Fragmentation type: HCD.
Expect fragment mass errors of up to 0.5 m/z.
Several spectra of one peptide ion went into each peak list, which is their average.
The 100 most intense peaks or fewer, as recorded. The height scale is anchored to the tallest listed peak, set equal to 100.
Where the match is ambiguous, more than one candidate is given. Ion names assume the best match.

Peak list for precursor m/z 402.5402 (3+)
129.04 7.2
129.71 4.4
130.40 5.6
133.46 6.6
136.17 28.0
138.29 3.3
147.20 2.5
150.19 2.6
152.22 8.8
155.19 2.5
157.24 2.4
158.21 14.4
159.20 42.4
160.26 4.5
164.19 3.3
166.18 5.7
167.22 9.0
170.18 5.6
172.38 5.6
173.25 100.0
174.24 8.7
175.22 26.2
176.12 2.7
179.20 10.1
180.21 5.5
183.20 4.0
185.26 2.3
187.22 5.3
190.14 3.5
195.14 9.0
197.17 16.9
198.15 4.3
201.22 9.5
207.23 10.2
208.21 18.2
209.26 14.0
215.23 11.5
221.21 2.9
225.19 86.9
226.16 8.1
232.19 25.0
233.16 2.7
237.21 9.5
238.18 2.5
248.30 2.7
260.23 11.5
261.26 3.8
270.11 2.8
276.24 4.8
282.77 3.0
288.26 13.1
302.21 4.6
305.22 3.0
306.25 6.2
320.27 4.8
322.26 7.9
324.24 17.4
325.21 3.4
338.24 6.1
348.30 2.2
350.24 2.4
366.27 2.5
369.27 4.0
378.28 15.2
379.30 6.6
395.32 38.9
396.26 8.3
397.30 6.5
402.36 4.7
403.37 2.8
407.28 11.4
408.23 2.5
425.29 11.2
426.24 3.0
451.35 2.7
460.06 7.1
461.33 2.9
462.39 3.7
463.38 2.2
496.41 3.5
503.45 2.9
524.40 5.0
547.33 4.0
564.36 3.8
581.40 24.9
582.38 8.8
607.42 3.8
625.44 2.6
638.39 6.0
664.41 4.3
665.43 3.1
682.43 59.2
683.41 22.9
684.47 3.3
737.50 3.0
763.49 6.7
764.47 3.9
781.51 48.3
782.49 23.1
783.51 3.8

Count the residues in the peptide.
The peptide is 10 residues long.

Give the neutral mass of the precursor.
Multiplying (m/z − 1.00728) by 3 gives a neutral mass of 1204.599 Da.

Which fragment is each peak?
y1 = 175.22; y2 = 232.19; y3 = 395.32; y4 = 581.40; y5 = 682.43; y6 = 781.51; b2 = 201.22; b3 = 288.26; b4 = 425.29; b5 = 524.40; b6 = 625.44; y1-NH3 = 158.21; y2-NH3 = 215.23; y3-NH3 = 378.28; b2-H2O = 183.20; b4-H2O = 407.28; a2 = 173.25; a3 = 260.23; Imm-Y = 136.17; Imm-W = 159.20; y3 iso1 = 396.26; b4-H2O iso1 = 408.23; b4 iso1 = 426.24; y4 iso1 = 582.38; y5 iso1 = 683.41; y6 iso1 = 782.49

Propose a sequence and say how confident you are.
SLSHVTWYGR (very high, 99%)

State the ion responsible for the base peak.
What appears at m/z 173.25 is a2, namely the first 2 residues (SL), charge 1+, minus CO.

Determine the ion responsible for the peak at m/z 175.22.
At m/z 175.22: y1, corresponding to the last residue (R), charge 1+.

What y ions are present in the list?
y1, y2, y3, y4, y5 and y6.

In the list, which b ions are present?
b2, b3, b4, b5 and b6.